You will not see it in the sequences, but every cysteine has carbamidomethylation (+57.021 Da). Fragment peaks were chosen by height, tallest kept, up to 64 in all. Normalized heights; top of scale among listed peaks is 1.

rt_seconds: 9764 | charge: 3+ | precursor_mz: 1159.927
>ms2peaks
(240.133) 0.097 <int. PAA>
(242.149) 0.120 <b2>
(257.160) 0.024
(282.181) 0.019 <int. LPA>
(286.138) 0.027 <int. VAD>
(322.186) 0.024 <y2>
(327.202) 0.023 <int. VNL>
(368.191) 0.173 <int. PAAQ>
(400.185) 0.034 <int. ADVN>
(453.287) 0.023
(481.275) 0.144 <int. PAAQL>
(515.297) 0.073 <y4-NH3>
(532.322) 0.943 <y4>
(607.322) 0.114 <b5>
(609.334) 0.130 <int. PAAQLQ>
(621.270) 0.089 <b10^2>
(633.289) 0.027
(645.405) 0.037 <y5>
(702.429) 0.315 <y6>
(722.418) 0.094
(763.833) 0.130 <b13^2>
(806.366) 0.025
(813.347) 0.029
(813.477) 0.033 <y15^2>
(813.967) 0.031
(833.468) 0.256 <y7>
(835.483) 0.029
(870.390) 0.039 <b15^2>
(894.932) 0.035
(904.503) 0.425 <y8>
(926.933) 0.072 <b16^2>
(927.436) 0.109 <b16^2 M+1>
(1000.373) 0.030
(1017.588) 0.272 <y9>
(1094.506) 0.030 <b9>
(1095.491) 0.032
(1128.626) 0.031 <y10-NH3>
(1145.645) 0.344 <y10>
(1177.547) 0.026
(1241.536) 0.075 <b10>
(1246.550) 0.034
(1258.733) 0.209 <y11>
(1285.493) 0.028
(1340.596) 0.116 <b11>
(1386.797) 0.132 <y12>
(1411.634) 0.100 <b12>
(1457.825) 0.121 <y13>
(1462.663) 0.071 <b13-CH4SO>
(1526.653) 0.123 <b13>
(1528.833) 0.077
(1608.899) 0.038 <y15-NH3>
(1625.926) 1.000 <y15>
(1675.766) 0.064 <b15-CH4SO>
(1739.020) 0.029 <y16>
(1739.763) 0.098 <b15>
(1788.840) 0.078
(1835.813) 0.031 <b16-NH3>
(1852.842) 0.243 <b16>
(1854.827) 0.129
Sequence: LQVEHPCTEM[Oxidation]VADVNLPAAQLQIAMGIPLFR
Estimated probability: 99%
Mods: oxidation on M10
Explained intensity: 90%
Backbone bonds with an ion: 20 of 30
From protein: Acetyl-CoA carboxylase 1 (Acaca, Q5SWU9)
Order taken from the database: L1-Q2, V3-H5, P6-E9, V14-N15, P17-A18, P28-L29, F30-R31

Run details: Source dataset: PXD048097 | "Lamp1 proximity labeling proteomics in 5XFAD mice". The sample originates from Mus musculus. Proteolysis was carried out with trypsin. Mass spectrometer: Q Exactive. Fragmentation method: HCD.